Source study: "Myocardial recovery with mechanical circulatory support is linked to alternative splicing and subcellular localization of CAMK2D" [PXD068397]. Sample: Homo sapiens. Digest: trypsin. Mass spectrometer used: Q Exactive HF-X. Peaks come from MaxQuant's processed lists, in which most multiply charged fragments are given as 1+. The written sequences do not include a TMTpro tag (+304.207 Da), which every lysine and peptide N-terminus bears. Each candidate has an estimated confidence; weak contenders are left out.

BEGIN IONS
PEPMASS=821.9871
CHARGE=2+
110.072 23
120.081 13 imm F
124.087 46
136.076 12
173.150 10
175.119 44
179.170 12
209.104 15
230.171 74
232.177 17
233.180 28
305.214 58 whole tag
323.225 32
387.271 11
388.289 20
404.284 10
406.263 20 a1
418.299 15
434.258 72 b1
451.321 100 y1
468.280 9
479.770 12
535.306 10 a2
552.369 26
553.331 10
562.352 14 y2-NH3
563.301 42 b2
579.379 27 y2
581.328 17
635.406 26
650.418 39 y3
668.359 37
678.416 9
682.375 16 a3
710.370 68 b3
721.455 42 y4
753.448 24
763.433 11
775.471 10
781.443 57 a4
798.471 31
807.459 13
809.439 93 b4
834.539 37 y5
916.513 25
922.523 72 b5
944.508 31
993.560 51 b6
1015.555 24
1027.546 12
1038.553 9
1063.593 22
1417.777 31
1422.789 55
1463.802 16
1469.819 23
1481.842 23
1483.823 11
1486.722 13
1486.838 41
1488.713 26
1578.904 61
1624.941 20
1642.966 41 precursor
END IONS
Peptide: EEFVLAAQK
Confidence in the match: very strong
Calculated mass: 1641.9587 Da
Explained intensity: 46%
Organism: Homo sapiens
Stretches of unproven order: none